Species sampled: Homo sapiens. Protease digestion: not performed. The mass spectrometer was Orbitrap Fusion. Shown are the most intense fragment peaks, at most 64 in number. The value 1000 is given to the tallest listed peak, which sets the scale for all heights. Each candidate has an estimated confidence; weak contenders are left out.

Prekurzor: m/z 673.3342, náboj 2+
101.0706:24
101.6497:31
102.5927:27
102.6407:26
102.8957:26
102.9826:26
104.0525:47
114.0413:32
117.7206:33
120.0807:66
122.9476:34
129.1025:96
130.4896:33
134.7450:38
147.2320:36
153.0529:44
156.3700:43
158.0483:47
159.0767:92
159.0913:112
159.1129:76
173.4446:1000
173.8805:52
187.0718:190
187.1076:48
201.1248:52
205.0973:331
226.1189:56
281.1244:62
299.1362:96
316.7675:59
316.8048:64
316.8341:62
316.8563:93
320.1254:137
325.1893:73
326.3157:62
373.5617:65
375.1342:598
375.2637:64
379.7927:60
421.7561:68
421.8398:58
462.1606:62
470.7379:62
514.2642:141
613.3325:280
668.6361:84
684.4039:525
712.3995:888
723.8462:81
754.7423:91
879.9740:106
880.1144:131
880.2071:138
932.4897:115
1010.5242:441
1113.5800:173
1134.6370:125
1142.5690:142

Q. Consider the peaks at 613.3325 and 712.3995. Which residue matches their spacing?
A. A difference of 99.0670 is observed; it matches valine (V), residue mass 99.0684.

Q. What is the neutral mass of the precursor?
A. Take the m/z, subtract 1.00728, multiply what remains by 2, and you get 1344.654 Da.

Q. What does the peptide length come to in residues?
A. 11 residues in total.

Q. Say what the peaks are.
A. {"205.0973": "y1+ +W", "514.2642": "b4+", "613.3325": "b5+ +V", "712.3995": "b6+ +V", "1010.5242": "b9+ +PSN", "684.4039": "a6+", "281.1244": "internal PSN-H2O", "299.1362": "internal PSN", "104.0525": "Imm-M", "159.0913": "Imm-W"}

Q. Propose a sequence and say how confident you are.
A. REVEVVPSNMW (99%)

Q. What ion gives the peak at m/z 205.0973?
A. Identity of m/z 205.0973: y1+ - the last residue (W), charge 1+.

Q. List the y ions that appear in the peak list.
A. y1.

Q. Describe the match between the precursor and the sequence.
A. Theory gives m/z 673.3321; the error is then +3.1 ppm.